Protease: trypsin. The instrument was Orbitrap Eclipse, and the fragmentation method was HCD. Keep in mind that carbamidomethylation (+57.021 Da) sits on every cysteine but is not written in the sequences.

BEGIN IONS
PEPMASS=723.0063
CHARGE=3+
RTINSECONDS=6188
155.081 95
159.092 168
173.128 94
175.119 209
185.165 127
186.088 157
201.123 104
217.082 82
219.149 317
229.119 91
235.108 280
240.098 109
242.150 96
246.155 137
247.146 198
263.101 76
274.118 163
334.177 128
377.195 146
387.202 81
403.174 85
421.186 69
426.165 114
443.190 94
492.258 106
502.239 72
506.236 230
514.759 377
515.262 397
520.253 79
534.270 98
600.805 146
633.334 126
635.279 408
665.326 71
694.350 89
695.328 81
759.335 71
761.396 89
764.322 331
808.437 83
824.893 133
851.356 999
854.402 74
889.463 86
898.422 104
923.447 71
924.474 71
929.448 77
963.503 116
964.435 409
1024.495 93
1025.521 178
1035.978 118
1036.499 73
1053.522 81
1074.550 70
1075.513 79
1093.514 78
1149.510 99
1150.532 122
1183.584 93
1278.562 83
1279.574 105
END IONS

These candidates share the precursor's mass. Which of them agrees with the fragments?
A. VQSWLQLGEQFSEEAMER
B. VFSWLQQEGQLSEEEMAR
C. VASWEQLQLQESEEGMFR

B (VFSWLQQEGQLSEEEMAR).

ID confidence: 99%
Ions assigned:
- 159.09: imm W
- 173.13: int LS-CO
- 175.12: y_1
- 186.09: int GQ
- 201.12: int LS
- 217.08: int SE
- 219.15: a_2
- 235.11: int FS
- 242.15: int LQ
- 246.16: y_2
- 247.15: b_2
- 274.12: int SW
- 334.18: b_3
- 377.20: y_3
- 387.20: int SWL
- 403.17: int FSW-H2O
- 421.19: int FSW
- 443.19: int QQEG
- 492.26: a_4
- 502.24: b_4-H2O
- 506.24: y_4
- 515.26: int SWLQ
- 520.25: b_4
- 534.27: int FSWL
- 633.33: b_5
- 635.28: y_5
- 759.34: y_13-NH3++
- 761.40: b_6
- 764.32: y_6
- 851.36: y_7
- 889.46: b_7
- 964.44: y_8
- 1075.51: b_9
- 1149.51: y_10
- 1278.56: y_11
- 1279.57: y_11 13C